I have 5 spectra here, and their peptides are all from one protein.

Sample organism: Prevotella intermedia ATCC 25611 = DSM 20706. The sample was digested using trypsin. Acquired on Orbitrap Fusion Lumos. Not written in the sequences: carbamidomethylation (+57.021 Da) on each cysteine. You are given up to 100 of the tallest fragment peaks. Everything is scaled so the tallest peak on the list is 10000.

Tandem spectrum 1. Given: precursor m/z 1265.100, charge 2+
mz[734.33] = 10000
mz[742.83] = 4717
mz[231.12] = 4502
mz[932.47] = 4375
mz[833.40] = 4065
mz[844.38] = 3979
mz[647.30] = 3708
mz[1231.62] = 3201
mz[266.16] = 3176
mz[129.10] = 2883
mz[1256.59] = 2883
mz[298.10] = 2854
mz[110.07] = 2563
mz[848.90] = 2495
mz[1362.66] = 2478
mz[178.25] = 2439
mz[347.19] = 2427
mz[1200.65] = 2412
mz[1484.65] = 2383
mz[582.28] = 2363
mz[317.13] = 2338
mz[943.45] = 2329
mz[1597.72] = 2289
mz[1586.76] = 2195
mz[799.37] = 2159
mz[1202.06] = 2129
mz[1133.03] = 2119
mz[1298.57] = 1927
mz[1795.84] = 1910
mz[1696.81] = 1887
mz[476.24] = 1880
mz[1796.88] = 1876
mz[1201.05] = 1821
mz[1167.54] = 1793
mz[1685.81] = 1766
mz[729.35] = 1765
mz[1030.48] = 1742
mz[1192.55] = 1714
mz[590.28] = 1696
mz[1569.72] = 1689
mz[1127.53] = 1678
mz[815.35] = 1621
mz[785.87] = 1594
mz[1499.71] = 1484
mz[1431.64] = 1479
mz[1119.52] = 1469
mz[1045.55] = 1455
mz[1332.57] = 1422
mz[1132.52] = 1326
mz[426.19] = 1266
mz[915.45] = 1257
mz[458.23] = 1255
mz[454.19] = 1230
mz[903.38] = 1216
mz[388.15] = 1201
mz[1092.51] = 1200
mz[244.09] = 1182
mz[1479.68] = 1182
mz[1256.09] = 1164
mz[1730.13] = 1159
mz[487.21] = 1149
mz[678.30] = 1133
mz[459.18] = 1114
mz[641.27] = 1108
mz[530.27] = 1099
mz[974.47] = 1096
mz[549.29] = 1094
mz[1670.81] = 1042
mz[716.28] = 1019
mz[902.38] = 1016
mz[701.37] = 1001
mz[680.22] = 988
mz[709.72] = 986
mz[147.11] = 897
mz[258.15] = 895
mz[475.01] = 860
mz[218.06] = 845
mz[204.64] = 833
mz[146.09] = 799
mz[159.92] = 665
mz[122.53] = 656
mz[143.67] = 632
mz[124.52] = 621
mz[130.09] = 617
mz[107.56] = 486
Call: KHCGVFDVSHMGEIVVSGNEAEK, 99%
Peak assignments: immonium H 110.07 | y1-H2O 129.10 | y1-NH3 130.09 | y1 147.11 | internal CG 218.06 | internal NE 244.09 | y2-H2O 258.15 | b2 266.16 | internal HC 298.10 | internal CGV 317.13 | y3 347.19 | internal SGNE 388.15 | b3 426.19 | internal HCGV 454.19 | y4-H2O 458.23 | y4 476.24 | b5 582.28 | y5 590.28 | y6 647.30 | b12²⁺ 678.30 | b6 729.35 | y7 734.33 | b13²⁺ 742.83 | b14²⁺ 799.37 | y8 833.40 | b7 844.38 | b15²⁺ 848.90 | y9-NH3 915.45 | y9 932.47 | b8 943.45 | b9 1030.48 | y10 1045.55 | b21²⁺ 1127.53 | y21²⁺ 1132.52 | y21²⁺ isotope 1133.03 | b10 1167.54 | y22-NH3²⁺ 1192.55 | y22²⁺ 1201.05 | y12 1231.62 | p-H2O²⁺ 1256.09 | p-NH3²⁺ 1256.59 | b11 1298.57 | y13 1362.66 | b13 1484.65 | y14 1499.71 | y15-NH3 1569.72 | y15 1586.76 | b14 1597.72 | y16 1685.81 | b15 1696.81 | b16 1795.84

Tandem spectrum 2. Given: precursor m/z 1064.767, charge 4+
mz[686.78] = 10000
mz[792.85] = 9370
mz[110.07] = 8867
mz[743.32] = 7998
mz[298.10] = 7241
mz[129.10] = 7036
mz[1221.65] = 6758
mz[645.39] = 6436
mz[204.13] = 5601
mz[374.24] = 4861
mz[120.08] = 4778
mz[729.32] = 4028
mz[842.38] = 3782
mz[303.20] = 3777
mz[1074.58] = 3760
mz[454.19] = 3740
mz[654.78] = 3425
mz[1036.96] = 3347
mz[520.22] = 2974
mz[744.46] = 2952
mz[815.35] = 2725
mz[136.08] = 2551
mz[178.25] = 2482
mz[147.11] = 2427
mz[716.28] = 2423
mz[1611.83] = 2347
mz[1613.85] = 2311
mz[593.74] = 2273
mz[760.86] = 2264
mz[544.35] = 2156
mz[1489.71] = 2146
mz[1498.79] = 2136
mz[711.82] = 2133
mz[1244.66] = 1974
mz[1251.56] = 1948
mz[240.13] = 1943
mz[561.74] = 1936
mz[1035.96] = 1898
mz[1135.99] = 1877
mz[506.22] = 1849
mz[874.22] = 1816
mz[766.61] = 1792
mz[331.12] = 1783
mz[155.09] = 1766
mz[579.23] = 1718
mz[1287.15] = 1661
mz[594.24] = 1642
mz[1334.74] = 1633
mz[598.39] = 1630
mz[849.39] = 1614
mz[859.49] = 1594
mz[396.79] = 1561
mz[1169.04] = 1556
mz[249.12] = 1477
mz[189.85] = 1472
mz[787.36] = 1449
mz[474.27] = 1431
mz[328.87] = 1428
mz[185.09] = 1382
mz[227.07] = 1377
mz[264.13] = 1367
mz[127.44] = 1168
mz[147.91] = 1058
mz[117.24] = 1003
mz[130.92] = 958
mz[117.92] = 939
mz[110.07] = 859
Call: HCGVFDVSHM[Oxidation]GEIVVSGNEAEKFVNYIFTNDVTGLAVGK, 99%
Peak assignments: immonium H 110.07 | immonium F 120.08 | y1-H2O 129.10 | immonium Y 136.08 | y1 147.11 | y2 204.13 | internal FT 249.12 | b2 298.10 | y3 303.20 | internal TND 331.12 | y4 374.24 | b4 454.19 | b9²⁺ 520.22 | y6 544.35 | b10²⁺ 593.74 | y7 645.39 | b12²⁺ 686.78 | b6 716.28 | b13²⁺ 743.32 | y8 744.46 | a7 787.36 | b14²⁺ 792.85 | b7 815.35 | b15²⁺ 842.38 | b23³⁺ 849.39 | y9 859.49 | b19²⁺ 1035.96 | y11 1074.58 | b21²⁺ 1135.99 | y12 1221.65 | y24²⁺ 1287.15 | y13 1334.74 | y15 1611.83

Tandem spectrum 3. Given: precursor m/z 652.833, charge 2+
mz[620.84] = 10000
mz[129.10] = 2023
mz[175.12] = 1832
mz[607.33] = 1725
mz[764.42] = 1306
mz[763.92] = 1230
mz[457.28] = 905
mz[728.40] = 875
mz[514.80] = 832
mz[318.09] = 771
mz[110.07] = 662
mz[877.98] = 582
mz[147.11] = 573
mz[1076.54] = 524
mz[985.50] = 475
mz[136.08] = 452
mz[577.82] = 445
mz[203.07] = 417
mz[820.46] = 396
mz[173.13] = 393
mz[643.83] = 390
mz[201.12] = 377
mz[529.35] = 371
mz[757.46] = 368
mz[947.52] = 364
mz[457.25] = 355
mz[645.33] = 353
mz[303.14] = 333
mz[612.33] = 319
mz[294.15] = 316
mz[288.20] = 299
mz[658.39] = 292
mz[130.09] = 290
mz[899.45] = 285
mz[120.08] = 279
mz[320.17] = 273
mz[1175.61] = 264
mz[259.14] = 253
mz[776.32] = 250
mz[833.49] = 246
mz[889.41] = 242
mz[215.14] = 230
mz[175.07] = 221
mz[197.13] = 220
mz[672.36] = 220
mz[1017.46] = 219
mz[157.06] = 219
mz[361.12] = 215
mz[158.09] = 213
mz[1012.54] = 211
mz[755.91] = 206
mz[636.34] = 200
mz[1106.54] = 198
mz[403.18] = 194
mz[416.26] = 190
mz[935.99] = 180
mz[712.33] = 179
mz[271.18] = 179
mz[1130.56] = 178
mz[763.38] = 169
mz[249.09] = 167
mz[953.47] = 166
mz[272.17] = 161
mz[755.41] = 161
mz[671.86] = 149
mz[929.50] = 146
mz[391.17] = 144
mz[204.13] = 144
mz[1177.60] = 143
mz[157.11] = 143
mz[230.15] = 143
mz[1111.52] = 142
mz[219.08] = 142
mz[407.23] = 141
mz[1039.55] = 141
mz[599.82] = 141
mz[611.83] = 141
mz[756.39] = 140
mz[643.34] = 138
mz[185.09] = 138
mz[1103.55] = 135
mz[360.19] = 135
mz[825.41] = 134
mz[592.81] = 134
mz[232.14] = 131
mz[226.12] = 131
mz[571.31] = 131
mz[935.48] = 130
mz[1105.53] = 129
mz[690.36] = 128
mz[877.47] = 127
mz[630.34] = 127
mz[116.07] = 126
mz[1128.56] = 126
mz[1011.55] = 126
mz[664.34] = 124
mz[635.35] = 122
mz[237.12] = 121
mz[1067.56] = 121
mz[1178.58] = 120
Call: M[Oxidation]EDRVEIQIR, 99%
Peak assignments: y1-H2O 157.11 | y1-NH3 158.09 | y1 175.12 | a2 249.09 | y2-NH3 271.18 | y2 288.20 | y3 416.26 | y7²⁺ 457.28 | y8²⁺ 514.80 | y4 529.35 | p-CH4SO²⁺ 620.84 | p-H2O²⁺ 643.83 | y5 658.39 | b6-CH4SO 712.33 | y6 757.46 | b6 776.32 | b7-CH4SO 825.41 | b7 889.41 | b8-CH4SO 953.47 | y8-NH3 1011.55 | b8 1017.46 | b9 1130.56

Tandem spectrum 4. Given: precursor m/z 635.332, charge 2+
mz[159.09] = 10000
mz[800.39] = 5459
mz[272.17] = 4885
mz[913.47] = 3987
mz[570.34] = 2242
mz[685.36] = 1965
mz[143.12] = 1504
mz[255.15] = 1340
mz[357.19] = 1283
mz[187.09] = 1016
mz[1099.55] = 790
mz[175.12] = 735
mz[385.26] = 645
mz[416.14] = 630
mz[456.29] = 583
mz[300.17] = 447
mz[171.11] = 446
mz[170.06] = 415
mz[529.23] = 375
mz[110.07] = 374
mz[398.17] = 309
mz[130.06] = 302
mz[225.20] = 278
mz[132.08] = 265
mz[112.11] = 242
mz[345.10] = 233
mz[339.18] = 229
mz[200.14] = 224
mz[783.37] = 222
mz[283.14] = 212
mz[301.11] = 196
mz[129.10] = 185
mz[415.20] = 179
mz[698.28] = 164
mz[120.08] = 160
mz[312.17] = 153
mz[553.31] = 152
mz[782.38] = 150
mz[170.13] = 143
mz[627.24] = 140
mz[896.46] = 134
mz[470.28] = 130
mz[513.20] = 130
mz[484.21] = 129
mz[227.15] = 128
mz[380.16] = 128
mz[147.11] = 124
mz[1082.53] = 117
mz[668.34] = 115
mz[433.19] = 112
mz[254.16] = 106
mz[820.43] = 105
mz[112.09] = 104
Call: GLWLDDNAIPR, 99%
Peak assignments: immonium R-NH3 112.09 | a2 143.12 | immonium W 159.09 | b2 171.11 | y1 175.12 | y2-H2O 254.16 | y2-NH3 255.15 | y2 272.17 | internal LW 300.17 | internal DNA 301.11 | b3-H2O 339.18 | internal DDN 345.10 | b3 357.19 | y3 385.26 | internal WLD 415.20 | internal DDNA 416.14 | y4 456.29 | b4 470.28 | y5-NH3 553.31 | y5 570.34 | y6-NH3 668.34 | y6 685.36 | y7-H2O 782.38 | y7-NH3 783.37 | y7 800.39 | y8-NH3 896.46 | y8 913.47 | y9-NH3 1082.53 | y9 1099.55

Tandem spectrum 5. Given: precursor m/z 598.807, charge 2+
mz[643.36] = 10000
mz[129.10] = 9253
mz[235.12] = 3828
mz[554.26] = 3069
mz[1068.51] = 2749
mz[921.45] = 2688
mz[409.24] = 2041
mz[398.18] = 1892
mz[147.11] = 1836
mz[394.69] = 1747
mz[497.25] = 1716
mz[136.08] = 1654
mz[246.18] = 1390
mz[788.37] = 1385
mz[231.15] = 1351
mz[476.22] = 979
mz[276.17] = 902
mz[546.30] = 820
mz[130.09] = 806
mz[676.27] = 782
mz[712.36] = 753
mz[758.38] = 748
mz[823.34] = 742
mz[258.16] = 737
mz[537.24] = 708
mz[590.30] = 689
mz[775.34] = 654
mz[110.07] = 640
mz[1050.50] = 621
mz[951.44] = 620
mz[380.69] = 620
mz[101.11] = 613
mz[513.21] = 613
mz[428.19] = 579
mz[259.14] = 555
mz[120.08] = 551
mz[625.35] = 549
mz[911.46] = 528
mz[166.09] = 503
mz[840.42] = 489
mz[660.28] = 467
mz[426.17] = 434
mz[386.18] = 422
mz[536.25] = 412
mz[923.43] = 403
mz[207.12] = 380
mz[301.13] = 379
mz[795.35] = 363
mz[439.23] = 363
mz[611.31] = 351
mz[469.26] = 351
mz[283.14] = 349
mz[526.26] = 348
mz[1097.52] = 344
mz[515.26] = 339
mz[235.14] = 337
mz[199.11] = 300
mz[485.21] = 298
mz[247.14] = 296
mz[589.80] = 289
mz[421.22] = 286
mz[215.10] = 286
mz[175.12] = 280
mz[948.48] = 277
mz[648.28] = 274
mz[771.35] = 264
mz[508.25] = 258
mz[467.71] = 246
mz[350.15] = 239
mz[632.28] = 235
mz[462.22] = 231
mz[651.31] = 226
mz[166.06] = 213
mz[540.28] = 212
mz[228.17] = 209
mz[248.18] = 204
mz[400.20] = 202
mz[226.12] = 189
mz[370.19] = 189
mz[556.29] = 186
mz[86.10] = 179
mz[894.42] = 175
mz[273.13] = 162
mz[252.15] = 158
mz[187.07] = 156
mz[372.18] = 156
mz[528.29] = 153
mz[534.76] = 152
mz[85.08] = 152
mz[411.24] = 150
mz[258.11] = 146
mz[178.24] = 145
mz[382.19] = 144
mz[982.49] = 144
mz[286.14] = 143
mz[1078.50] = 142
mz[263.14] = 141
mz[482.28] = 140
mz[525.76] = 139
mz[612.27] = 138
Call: KFYDPHYVK, 99%
Peak assignments: a1 101.11 | immonium H 110.07 | immonium F 120.08 | y1-H2O 129.10 | y1-NH3 130.09 | immonium Y 136.08 | y1 147.11 | internal PH-CO 207.12 | y2-H2O 228.17 | internal PH 235.12 | internal YV-CO 235.14 | y2 246.18 | a2 248.18 | b2-H2O 258.16 | b2-NH3 259.14 | internal YV 263.14 | internal HY-CO 273.13 | b2 276.17 | internal HY 301.13 | internal DPH 350.15 | b6-NH3²⁺ 386.18 | b6²⁺ 394.69 | internal PHY 398.18 | internal HYV 400.20 | y3 409.24 | a3 411.24 | b3-H2O 421.22 | internal FYD 426.17 | b3 439.23 | b7-NH3²⁺ 467.71 | b7²⁺ 476.22 | internal PHYV 497.25 | internal YDPH 513.21 | b8²⁺ 525.76 | a4 526.26 | y4-H2O 528.29 | y8²⁺ 534.76 | b4-H2O 536.25 | b4-NH3 537.24 | y4 546.30 | b4 554.26 | p-H2O²⁺ 589.80 | p-NH3²⁺ 590.30 | y5 643.36 | b5 651.31 | y6 758.38 | b6-NH3 771.35 | b6 788.37 | y7 921.45 | b7 951.44 | b8 1050.50 | y8 1068.51
Looks chimeric with: VDAAQTATYTR [z=2] - y1 175.12 | b2 215.10 | b3 286.14 | y4 540.28 | y5 611.31 | y6 712.36 | y7 840.42 | y8 911.46 | y9 982.49 | y10 1097.52

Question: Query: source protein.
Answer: Aminomethyltransferase (gcvT, A0A246ET92).

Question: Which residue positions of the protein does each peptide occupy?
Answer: KHCGVFDVSHMGEIVVSGNEAEK (43-65), HCGVFDVSHMGEIVVSGNEAEKFVNYIFTNDVTGLAVGK (44-82), GLWLDDNAIPR (283-293), MEDRVEIQIR (332-341), KFYDPHYVK (353-361).

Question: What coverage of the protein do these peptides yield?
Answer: 70 out of 361 residues (19%).